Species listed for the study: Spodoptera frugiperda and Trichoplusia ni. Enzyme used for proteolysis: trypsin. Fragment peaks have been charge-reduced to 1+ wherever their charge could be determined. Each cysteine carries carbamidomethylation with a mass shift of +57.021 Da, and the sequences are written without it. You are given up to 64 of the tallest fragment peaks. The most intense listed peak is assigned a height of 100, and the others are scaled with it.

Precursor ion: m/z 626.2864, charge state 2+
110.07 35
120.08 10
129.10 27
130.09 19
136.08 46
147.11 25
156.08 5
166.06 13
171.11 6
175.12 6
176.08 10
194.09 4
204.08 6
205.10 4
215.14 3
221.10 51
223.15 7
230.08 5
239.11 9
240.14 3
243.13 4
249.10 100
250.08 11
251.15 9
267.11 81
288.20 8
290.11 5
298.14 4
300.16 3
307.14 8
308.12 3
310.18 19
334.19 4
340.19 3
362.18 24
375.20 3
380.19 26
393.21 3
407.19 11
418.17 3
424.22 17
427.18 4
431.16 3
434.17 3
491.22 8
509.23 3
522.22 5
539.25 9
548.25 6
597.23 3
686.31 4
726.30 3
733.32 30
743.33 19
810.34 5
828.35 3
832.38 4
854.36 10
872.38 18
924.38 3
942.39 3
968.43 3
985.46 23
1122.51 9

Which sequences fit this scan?
  EHLEGFDNYK | 99%

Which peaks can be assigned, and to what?
b2-H2O at 249.10; b2 at 267.11; immonium Y at 136.08; immonium H at 110.07; y1-H2O at 129.10; b3 at 380.19; y1 at 147.11; b3-H2O at 362.18; y8 at 985.46; y6 at 743.33; y1-NH3 at 130.09; y2 at 310.18; y7 at 872.38; y3 at 424.22; y3-NH3 at 407.19; y7-H2O at 854.36; immonium F at 120.08; y4 at 539.25; a2 at 239.11; HL internal at 251.15; y9 at 1122.51; b4-H2O at 491.22; HL-CO internal at 223.15; b5-H2O at 548.25; DN internal at 230.08; b7-H2O at 810.34; y4-NH3 at 522.22; LE internal at 243.13; GF internal at 205.10; y5 at 686.31; y6-NH3 at 726.30; LEG internal at 300.16; GFDN internal at 434.17; b7 at 828.35; b8-H2O at 924.38; y8-NH3 at 968.43; LE-CO internal at 215.14; b8 at 942.39; b4 at 509.23

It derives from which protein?
SFRICE_000155 (SFRICE_000155, A0A2H1VN75, Spodoptera frugiperda), residues 10 to 19; the same sequence is also encoded elsewhere (other genes: 2).

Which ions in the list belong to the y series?
y1, y2, y3, y4, y5, y6, y7, y8 and y9.

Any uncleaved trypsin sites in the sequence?
None were missed.